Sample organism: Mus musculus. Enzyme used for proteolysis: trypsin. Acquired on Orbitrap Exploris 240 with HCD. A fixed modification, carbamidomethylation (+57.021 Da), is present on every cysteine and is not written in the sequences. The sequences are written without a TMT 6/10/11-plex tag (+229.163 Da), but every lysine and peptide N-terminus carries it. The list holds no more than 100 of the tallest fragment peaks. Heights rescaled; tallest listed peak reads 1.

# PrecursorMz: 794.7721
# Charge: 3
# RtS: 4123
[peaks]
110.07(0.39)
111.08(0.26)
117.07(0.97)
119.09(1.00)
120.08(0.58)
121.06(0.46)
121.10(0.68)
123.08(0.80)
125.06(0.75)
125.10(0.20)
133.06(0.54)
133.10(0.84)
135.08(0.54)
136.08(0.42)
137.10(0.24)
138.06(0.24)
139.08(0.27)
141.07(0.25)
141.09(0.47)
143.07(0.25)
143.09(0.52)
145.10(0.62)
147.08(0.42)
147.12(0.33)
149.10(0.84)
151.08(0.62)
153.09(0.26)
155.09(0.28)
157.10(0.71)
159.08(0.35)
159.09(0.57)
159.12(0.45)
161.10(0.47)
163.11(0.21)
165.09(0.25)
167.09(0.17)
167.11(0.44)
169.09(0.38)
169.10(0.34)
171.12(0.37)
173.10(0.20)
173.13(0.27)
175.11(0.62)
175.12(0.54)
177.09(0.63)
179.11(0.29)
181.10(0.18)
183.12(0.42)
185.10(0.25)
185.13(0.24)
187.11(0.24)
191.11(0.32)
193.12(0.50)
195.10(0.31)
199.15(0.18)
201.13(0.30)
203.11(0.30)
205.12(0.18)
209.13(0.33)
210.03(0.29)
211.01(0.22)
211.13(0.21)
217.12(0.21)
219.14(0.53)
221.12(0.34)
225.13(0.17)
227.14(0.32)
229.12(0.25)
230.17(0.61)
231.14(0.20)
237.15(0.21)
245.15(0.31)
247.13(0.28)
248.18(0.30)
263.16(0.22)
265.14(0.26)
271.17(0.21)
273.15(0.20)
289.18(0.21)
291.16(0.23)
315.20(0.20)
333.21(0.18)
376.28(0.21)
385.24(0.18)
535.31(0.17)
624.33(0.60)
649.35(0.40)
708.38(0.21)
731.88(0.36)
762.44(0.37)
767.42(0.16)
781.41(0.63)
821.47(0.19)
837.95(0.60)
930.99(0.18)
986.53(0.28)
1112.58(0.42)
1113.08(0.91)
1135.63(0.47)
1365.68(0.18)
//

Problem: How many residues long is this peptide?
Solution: It contains 19 residues.

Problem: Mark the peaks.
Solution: y1 (175.12) | y5 (708.38) | y6 (821.47) | y10 (1135.63) | y12 (1365.68) | b3 (535.31) | b4 (649.35) | b5 (762.44) | b9++ (624.33) | b12++ (731.88) | b13++ (781.41) | b14++ (837.95) | b15++ (930.99) | imm F (120.08) | imm Y (136.08) | imm W (159.09) | cleaved tag (230.17)

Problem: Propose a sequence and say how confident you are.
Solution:
1) AAYNLVRDDGSAVIWVTFR (0.99)

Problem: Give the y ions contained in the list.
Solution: y1, y5, y6, y10 and y12.

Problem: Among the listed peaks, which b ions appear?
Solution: b3, b4, b5, b9, b12, b13, b14 and b15.

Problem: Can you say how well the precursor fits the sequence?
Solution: Theoretical m/z = 794.7638, thus error = +10.5 ppm.

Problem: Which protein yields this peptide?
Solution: Coactosin-like protein (Cotl1, Q9CQI6), residues 12 to 30.